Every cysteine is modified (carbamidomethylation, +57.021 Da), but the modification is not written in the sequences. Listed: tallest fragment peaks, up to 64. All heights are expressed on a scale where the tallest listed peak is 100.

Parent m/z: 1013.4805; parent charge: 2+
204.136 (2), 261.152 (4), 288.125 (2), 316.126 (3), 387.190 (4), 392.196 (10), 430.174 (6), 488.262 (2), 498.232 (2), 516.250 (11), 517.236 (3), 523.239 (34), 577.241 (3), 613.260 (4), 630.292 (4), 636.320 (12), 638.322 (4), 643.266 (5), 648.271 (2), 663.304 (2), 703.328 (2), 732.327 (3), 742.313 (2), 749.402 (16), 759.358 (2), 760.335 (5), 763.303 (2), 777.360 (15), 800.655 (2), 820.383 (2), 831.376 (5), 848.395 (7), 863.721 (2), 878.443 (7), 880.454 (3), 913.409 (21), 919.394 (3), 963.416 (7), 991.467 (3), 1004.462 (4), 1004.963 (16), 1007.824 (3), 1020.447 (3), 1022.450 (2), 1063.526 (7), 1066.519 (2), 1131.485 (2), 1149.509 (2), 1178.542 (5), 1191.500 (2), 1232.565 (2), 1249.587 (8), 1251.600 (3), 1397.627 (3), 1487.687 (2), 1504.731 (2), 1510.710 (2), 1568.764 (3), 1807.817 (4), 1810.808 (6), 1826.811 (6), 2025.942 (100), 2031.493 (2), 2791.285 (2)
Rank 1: SIWENFADGQELIMMGGK
Estimated confidence: very high, 99%
Modified residues: none
Molecular formula: C89H136N22O28S2
Precursor error: +6.3 ppm
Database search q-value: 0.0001
Species: Flavobacterium johnsoniae
What each peak is: prec 2025.942, y(5) 523.239, y(16)^2 913.409, y(7) 749.402, prec-17^2 1004.963, b(6) 777.360, y(6) 636.320, b(4) 516.250, y(4) 392.196, y(12) 1249.587, y(8) 878.443, b(8) 963.416, b(7) 848.395, y(10) 1063.526, internal-WEN 430.174, b(7)-17 831.376, y(11) 1178.542, b(6)-17 760.335, y(16)-18 1807.817, b(5)-17 613.260, y(3) 261.152, b(5) 630.292, prec-18^2 1004.462, b(9) 1020.447, internal-WENF 577.241, y(14) 1510.710, y(15)^2 820.383, b(10)-17 1131.485, y(2) 204.136, b(4)-18 498.232, y(12)-17 1232.565, b(6)-18 759.358

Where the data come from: Source species: Flavobacterium johnsoniae. Protease used: trypsin. Instrument used: timsTOF Pro.